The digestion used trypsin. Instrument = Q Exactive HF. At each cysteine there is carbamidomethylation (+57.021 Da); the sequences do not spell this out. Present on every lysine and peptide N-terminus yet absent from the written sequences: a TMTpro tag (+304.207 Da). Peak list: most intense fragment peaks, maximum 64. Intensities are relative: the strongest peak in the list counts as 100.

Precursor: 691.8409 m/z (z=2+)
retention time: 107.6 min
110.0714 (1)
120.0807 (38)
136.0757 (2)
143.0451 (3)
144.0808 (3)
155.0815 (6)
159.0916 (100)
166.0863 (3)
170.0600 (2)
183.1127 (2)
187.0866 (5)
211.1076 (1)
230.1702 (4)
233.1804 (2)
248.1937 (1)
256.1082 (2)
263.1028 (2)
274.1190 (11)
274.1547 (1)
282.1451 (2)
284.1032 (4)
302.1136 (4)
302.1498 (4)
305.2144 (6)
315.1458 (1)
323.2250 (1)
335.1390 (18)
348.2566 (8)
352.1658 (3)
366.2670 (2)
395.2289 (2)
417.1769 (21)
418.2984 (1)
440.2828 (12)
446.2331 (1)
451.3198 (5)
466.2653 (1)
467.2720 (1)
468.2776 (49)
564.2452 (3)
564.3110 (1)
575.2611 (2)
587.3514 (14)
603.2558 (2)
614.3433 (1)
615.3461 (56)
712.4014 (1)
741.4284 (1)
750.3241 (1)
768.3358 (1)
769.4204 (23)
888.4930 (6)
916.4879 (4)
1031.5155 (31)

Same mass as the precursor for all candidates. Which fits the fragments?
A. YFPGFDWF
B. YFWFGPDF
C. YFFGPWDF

Answer: A
Matches among the b and y ions: 9 for A, 4 for B and 6 for C.

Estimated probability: 99%
Peaks accounted for:
  166.0863 y1 +F
  352.1658 y2 +W
  768.3358 y6
  468.2776 b1 +Y
  615.3461 b2 +F
  712.4014 b3 +P
  769.4204 b4 +G
  916.4879 b5 +F
  1031.5155 b6 +D
  750.3241 y6-18
  440.2828 a1
  587.3514 a2
  741.4284 a4
  888.4930 a5
  155.0815 internal PG
  263.1028 internal FD
  274.1190 internal DW-28
  302.1136 internal DW
  302.1498 internal FPG
  417.1769 internal PGFD
  603.2558 internal PGFDW
  120.0807 imm. F
  136.0757 imm. Y
  159.0916 imm. W
  305.2144 cleaved tag